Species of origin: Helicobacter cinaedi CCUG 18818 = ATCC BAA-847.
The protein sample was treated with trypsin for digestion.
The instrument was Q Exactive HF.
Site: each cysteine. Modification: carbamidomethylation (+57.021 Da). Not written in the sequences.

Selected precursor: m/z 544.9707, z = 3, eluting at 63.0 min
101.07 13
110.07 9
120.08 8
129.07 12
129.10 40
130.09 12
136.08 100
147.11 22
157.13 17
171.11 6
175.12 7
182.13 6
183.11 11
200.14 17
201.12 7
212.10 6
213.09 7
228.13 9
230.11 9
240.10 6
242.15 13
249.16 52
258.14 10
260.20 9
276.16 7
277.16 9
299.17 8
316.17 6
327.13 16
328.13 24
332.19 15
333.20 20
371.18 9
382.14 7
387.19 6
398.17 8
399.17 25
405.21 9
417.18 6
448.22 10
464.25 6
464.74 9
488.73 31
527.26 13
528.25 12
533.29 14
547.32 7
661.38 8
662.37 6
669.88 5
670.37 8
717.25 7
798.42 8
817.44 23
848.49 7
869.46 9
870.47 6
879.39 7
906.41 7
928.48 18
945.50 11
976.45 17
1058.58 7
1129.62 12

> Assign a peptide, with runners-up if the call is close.
YLQVAIQGNIKEEK (firm)

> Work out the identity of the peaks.
101.07,imm. Q
129.10,y1-H2O
130.09,y1-NH3
136.08,imm. Y
147.11,y1
171.11,internal-VA
200.14,internal-QV-CO
228.13,internal-QV
242.15,internal-LQ
249.16,a2
258.14,y2-H2O
276.16,y2
277.16,b2
299.17,internal-QVA
387.19,y3-H2O
464.25,y8-H2O 2+
464.74,y8-NH3 2+
533.29,y4
669.88,y12-H2O 2+
670.37,b12-H2O 2+
817.44,y7
928.48,y8-NH3
945.50,y8
1058.58,y9
1129.62,y10